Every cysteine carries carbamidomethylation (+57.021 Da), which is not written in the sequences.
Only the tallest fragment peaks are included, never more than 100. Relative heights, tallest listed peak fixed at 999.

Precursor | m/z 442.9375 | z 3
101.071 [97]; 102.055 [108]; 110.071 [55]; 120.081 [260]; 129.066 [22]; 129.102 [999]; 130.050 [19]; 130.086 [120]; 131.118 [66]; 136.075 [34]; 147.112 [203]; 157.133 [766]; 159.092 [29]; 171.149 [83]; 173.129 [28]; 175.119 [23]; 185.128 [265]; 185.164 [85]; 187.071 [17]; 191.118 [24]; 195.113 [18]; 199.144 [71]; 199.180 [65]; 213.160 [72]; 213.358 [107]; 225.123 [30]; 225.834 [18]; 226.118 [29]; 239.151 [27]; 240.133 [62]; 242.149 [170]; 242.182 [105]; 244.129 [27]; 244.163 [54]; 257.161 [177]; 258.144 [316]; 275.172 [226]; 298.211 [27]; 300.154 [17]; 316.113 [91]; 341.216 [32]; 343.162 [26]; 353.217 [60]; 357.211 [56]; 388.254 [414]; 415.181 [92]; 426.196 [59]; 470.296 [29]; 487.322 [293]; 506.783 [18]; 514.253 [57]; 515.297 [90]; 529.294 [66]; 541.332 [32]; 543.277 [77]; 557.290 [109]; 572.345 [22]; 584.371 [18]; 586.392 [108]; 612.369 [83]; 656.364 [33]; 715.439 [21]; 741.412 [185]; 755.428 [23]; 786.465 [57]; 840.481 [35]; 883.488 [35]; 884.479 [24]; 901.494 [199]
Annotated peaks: 147.112 y1 +K; 275.172 y2 +Q; 388.254 y3 +L; 487.322 y4 +V; 244.163 y4(2+); 586.392 y5 +V; 715.439 y6 +E; 786.465 y7 +A; 901.494 y8 +D; 515.297 y9(2+) +K; 185.128 b2 +AL; 298.211 b3 +L; 541.332 b5 +KD; 612.369 b6 +A; 741.412 b7 +E; 840.481 b8 +V; 129.102 y1-18; 130.086 y1-17; 257.161 y2-18; 258.144 y2-17; 470.296 y4-17; 883.488 y8-18; 884.479 y8-17; 506.783 y9-17(2+); 157.133 a2; 584.371 a6; 171.149 int VV-28; 185.164 int VL-28; 187.071 int DA; 199.144 int VV; 213.160 int VL; 242.149 int LQ; 244.129 int KD; 300.154 int AEV; 316.113 int DAE; 341.216 int VLQ; 357.211 int LKD; 415.181 int DAEV; 101.071 immonium Q; 102.055 immonium E
Top candidate: ALLKDAEVVLQK 99%
PTMs: none; Molecular formula: C60H107N15O18; Calculated mass: 1325.7919 Da; Intensity explained: 79%; Cleavages seen: 10 of 11; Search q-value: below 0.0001; Source protein: Myosin motor domain-containing protein (DPMN_000729, A0A9D4MHX9); Location: 1957-1968; Taxon: Dreissena polymorpha; Precursor neutral mass: 1325.791 Da; Order taken from the database: A1-L2

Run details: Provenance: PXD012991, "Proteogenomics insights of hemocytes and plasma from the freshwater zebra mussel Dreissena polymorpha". Biological source: Dreissena polymorpha. Digestion was done with trypsin. Note that the instrument was Q Exactive.